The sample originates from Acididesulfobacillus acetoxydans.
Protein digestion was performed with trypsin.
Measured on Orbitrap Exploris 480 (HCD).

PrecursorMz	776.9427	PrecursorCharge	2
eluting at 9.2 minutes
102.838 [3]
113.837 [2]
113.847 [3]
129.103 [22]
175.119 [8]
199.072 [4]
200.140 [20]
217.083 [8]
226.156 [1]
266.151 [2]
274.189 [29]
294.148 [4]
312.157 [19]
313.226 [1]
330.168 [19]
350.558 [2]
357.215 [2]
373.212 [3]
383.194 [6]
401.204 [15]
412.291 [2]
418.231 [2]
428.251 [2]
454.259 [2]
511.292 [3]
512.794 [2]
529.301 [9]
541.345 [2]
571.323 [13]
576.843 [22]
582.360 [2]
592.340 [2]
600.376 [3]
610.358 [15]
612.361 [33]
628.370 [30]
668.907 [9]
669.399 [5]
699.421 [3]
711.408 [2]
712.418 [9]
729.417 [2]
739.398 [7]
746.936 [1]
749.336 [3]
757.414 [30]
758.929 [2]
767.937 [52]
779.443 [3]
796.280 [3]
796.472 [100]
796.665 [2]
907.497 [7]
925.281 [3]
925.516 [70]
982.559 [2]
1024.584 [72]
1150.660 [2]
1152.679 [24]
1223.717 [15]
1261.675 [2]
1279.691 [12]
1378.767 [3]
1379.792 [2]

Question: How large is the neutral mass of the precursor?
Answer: Take the m/z, subtract 1.00728, multiply what remains by 2, and you get 1551.871 Da.

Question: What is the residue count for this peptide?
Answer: 14 amino acid residues.

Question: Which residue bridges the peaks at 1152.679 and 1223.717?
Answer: Subtraction gives 71.038, which matches the residue mass of alanine (A) (71.037).

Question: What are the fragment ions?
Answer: {"175.119": "y1", "199.072": "b2-H2O", "200.140": "int(AK)", "217.083": "b2", "226.156": "int(PK)", "274.189": "y2", "312.157": "b3-H2O", "313.226": "int(IAK)", "330.168": "b3", "357.215": "int(KVE)", "373.212": "a4", "383.194": "b4-H2O", "401.204": "b4", "412.291": "int(IAKV)", "428.251": "int(AKVE)", "454.259": "y8-H2O++", "511.292": "b5-H2O", "512.794": "y9++", "529.301": "b5", "571.323": "y5", "576.843": "y10++", "600.376": "a6", "610.358": "b6-H2O", "612.361": "y11++", "628.370": "b6", "668.907": "y12++", "699.421": "y6", "712.418": "y13++", "729.417": "a7", "739.398": "b7-H2O", "757.414": "b7", "767.937": "parent-H2O++", "779.443": "y7-NH3", "796.472": "y7", "907.497": "y8-H2O", "925.516": "y8", "982.559": "b9", "1024.584": "y9", "1150.660": "b11", "1152.679": "y10", "1223.717": "y11", "1261.675": "b12-H2O", "1279.691": "b12", "1378.767": "b13"}

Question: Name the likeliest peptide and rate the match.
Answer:
- ESIAKVEPKPAEVR (high)

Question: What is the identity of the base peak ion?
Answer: m/z 796.472 is y7: the last 7 residues (PKPAEVR), charge 1+.

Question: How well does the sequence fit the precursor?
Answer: The calculated m/z is 776.9383, so the error is +5.7 ppm.